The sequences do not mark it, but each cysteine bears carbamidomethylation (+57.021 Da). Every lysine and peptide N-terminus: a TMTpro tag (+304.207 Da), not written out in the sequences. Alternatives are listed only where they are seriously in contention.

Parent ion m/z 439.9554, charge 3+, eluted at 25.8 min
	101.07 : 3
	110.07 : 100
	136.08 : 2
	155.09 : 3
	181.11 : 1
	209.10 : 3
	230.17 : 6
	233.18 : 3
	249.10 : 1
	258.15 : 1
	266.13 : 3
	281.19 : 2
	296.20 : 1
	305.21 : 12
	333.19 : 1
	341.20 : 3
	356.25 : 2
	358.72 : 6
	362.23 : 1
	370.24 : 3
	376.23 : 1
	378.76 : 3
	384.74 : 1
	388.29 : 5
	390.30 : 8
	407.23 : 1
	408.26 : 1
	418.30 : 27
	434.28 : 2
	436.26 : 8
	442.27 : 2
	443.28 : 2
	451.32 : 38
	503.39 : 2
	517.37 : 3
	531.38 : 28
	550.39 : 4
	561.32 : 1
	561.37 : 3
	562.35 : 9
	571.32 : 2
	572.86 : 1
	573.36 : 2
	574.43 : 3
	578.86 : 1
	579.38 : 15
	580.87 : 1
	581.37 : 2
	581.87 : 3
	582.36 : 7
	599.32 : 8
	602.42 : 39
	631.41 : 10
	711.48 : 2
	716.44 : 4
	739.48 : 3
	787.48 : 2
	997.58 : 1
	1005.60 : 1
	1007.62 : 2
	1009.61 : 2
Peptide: LIAHAGK
Match confidence: likely
Alternatives: nothing close
Precursor neutral mass: 1316.844 Da
Marked peaks: 110.07 immonium H, 181.11 AH-CO internal, 209.10 AH internal, 266.13 HAG internal, 305.21 tag ion, 358.72 y4^2, 370.24 b4^2, 390.30 a1, 418.30 b1, 434.28 b6^2, 442.27 y6-NH3^2, 451.32 y1, 503.39 a2, 531.38 b2, 561.37 y3-H2O, 562.35 y3-NH3, 574.43 a3, 579.38 y3, 602.42 b3, 711.48 a4, 716.44 y4, 739.48 b4, 787.48 y5

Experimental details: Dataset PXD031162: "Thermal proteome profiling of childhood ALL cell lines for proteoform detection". Sample source (organism): Homo sapiens. The sample: material: cells; health: childhood B cell precursor acute lymphoblastic leukemia; extract: soluble protein after heat treatment; fraction: 57. The sample was digested using trypsin. Spectra were acquired by HCD fragmentation; the instrument was Q Exactive HF.